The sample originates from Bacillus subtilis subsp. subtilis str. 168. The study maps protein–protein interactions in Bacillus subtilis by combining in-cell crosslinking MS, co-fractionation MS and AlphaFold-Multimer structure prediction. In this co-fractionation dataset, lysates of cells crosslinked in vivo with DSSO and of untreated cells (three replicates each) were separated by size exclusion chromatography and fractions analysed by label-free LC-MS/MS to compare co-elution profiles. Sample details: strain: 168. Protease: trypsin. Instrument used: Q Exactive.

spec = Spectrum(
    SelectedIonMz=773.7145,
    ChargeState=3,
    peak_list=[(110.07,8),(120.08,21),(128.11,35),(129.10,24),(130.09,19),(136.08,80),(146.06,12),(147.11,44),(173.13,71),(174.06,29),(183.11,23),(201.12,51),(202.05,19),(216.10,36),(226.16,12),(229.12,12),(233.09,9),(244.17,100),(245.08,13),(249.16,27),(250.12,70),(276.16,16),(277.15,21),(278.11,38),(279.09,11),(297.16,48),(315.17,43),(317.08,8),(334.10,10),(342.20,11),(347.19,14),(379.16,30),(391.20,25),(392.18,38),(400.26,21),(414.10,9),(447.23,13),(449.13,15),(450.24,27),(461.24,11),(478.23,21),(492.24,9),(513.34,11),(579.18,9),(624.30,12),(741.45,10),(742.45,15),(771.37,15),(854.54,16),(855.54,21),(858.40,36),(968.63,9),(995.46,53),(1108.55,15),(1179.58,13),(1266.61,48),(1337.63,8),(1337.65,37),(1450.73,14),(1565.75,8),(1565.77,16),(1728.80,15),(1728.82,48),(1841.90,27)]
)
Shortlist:
#1 VTNYIYDLASALHSFYNAEK (near certain)
Modified residues: none
Precursor error: -0.1 ppm
Matched intensity: 72%
Cleavages seen: 18 of 19
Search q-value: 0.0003
Protein match: Arginine--tRNA ligase (argS, P46906)
Position in protein: 498-517
Taxon: Bacillus subtilis
Measured neutral mass: 2318.122 Da
Order not fixed by the main ion series: V1-T2
Labelled peaks: 147.11 = y1, 276.16 = y2, 347.19 = y3, 461.24 = y4, 624.30 = y5, 771.37 = y6, 858.40 = y7, 995.46 = y8, 1108.55 = y9, 1179.58 = y10, 1266.61 = y11, 1337.65 = y12, 1450.73 = y13, 1565.77 = y14, 1728.82 = y15, 1841.90 = y16, 201.12 = b2, 315.17 = b3, 478.23 = b4, 129.10 = y1-H2O, 130.09 = y1-NH3, 183.11 = b2-H2O, 297.16 = b3-H2O, 173.13 = a2, 450.24 = a4, 216.10 = int(TN), 229.12 = int(DL), 249.16 = int(YI-CO), 250.12 = int(NY-CO), 277.15 = int(YI), 278.11 = int(NY), 379.16 = int(TNY), 391.20 = int(NYI), 392.18 = int(IYD), 492.24 = int(TNYI), 110.07 = H immonium, 120.08 = F immonium, 136.08 = Y immonium